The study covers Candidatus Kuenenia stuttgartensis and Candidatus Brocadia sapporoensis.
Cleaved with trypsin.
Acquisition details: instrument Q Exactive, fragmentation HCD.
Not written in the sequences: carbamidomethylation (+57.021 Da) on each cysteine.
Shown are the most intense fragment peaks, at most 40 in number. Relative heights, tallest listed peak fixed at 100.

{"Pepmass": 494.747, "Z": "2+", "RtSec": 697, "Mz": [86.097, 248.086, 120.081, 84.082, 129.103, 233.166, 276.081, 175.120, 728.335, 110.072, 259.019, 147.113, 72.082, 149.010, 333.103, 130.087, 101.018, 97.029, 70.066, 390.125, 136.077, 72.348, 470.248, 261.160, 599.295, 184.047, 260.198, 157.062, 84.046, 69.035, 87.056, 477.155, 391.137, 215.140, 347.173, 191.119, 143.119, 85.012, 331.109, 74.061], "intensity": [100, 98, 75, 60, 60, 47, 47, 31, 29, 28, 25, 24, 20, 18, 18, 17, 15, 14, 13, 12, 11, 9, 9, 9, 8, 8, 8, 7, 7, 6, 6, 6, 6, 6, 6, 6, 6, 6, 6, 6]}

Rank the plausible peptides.
#1 FIEETGHR, 98%

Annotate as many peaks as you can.
ion	m/z
imm(T)	74.061
imm(E-H2O)	84.046
imm(L/I)	86.097
imm(H)	110.072
imm(F)	120.081
y1	175.120
a2	233.166
b2	261.160
y4	470.248
y5	599.295
y6	728.335

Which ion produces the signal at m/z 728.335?
m/z 728.335 is assigned as y6, that is, the last 6 residues (EETGHR), charge 1+.